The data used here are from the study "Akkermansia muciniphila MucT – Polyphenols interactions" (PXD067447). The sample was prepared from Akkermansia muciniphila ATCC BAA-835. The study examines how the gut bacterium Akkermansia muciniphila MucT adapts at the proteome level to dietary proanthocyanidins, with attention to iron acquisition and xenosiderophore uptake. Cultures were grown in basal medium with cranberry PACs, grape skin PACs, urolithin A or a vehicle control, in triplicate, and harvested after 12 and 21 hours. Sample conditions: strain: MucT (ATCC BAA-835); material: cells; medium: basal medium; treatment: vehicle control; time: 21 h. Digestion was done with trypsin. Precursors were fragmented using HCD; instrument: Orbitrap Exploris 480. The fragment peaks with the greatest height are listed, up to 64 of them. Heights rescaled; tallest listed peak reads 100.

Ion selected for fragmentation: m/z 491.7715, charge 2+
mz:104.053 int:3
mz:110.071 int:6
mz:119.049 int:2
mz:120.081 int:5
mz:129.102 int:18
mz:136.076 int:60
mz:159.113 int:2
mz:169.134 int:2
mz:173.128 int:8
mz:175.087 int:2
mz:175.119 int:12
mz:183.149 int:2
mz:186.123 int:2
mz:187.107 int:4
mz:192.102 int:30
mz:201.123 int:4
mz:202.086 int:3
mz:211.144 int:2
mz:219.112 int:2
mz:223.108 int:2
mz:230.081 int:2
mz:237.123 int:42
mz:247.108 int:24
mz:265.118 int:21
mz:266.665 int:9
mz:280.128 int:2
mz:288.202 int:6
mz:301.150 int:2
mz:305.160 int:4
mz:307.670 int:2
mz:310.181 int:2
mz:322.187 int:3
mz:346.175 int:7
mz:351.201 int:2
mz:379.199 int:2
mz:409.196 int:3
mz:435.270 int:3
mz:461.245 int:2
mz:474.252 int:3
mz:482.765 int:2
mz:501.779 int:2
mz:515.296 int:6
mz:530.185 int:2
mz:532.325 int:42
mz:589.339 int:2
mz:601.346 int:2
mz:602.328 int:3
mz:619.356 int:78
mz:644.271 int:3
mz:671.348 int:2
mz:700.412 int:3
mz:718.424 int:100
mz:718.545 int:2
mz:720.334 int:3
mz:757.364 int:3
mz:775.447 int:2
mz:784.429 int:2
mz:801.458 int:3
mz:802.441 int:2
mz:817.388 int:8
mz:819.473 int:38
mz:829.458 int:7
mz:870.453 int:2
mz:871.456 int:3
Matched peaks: 175.119 = y1, 322.187 = y2, 435.270 = y3, 532.325 = y4, 266.665 = y4^2+, 619.356 = y5, 310.181 = y5^2+, 718.424 = y6, 819.473 = y7, 265.118 = b2, 305.160 = y2-NH3, 515.296 = y4-NH3, 601.346 = y5-H2O, 602.328 = y5-NH3, 700.412 = y6-H2O, 351.201 = y6-NH3^2+, 801.458 = y7-H2O, 802.441 = y7-NH3, 247.108 = b2-H2O, 346.175 = b3-H2O, 237.123 = a2, 482.765 = parent-H2O^2+, 159.113 = internal VS-CO, 173.128 = internal TV-CO, 183.149 = internal PI-CO, 187.107 = internal VS, 201.123 = internal TV, 211.144 = internal PI, 120.081 = immonium F, 136.076 = immonium Y
Top hit: YTVSPIFR
Chance of being right: 0.99
Modified residues: none
Formula: C47H71N11O12
Bonds covered: 7 of 7
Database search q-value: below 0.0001
Order taken from the database: none